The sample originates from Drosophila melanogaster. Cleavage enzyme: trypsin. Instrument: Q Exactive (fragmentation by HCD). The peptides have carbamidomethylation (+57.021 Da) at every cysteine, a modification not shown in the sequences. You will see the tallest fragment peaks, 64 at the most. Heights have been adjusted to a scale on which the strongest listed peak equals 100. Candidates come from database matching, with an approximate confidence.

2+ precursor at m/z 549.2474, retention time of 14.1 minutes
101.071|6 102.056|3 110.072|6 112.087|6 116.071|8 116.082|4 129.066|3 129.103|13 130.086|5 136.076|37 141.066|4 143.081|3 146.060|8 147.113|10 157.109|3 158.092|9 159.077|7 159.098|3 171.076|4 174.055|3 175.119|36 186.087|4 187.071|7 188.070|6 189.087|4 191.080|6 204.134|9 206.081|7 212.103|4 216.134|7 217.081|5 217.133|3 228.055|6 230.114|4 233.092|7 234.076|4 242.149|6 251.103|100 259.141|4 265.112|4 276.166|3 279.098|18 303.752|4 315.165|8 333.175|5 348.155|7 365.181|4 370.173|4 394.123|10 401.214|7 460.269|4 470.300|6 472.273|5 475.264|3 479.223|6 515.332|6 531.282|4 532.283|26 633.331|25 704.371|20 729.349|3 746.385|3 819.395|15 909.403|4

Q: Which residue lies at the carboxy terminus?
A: Arginine (R)

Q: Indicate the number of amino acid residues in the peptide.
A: Peptide length = 10 residues.

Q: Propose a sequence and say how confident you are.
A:
  DYDATGAQTR - very high, 99%

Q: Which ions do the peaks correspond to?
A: 251.103 -> a(2), 136.076 -> Y immonium, 175.119 -> y(1), 532.283 -> y(5), 633.331 -> y(6), 704.371 -> y(7), 279.098 -> b(2), 819.395 -> y(8), 394.123 -> b(3), 158.092 -> y(1)-NH3, 187.071 -> internal DA, 159.077 -> internal TG, 112.087 -> R-NH3 immonium, 101.071 -> Q immonium, 141.066 -> internal TG-H2O, 259.141 -> y(2)-NH3, 230.114 -> internal QT, 212.103 -> internal QT-H2O, 276.166 -> y(2), 475.264 -> y(4), 129.066 -> internal GA, 157.109 -> y(1)-H2O

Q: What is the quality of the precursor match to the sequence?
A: Calculated m/z: 549.2465; error: +1.6 ppm.